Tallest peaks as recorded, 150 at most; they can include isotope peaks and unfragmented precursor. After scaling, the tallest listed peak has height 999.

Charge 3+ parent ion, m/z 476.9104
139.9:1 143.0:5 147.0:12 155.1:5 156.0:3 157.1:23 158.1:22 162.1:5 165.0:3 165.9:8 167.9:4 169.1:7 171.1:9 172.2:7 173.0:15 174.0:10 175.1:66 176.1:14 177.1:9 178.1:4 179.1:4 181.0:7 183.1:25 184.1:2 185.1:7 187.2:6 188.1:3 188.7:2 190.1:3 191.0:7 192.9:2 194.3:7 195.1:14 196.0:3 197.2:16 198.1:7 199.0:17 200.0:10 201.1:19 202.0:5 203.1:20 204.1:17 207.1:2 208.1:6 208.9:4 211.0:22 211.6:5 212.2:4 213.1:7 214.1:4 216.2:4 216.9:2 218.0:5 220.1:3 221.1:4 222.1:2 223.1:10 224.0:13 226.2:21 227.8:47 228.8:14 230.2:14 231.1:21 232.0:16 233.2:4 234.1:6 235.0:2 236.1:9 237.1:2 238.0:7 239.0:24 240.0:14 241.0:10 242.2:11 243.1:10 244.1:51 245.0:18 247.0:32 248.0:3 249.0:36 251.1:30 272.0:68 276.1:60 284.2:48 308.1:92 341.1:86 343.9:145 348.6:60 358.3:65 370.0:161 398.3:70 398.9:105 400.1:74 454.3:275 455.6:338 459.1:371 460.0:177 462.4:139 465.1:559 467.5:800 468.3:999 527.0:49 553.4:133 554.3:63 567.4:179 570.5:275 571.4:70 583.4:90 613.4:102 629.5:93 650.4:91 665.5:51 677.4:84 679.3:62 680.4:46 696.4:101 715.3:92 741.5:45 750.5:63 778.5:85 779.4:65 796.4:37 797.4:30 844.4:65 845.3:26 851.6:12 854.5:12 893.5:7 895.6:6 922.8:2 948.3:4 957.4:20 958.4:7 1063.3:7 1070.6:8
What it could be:
- EC[+57.0215]SEKVELIHGK | very strong, 99%
Formula: C60H101N17O21S | Theoretical neutral mass: 1427.7079 Da | Cleavages seen: 10 of 11 | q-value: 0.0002 | Taxon: Homo sapiens | Residues the ladder does not order: G11-K12
Matched peaks: 341.1 is y3; 454.3 is y4; 227.8 is y4^2+; 567.4 is y5; 284.2 is y5^2+; 696.4 is y6; 398.3 is y7^2+; 462.4 is y8^2+; 527.0 is y9^2+; 570.5 is y10^2+; 650.4 is y11^2+; 613.4 is b10^2+; 778.5 is y7-17; 272.0 is b2-18; 715.3 is b6-18; 844.4 is b7-18; 957.4 is b8-18; 845.3 is b7-18 13C; 958.4 is b8-18 13C

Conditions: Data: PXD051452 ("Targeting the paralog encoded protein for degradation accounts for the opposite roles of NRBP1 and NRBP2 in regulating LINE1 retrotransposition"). The sample material stems from Homo sapiens. Experimental condition: strain: MCF-7; material: cells; extract: immunoprecipitate, in-gel trypsin digest. Enzyme: trypsin. Fragment tolerance: 0.5 m/z.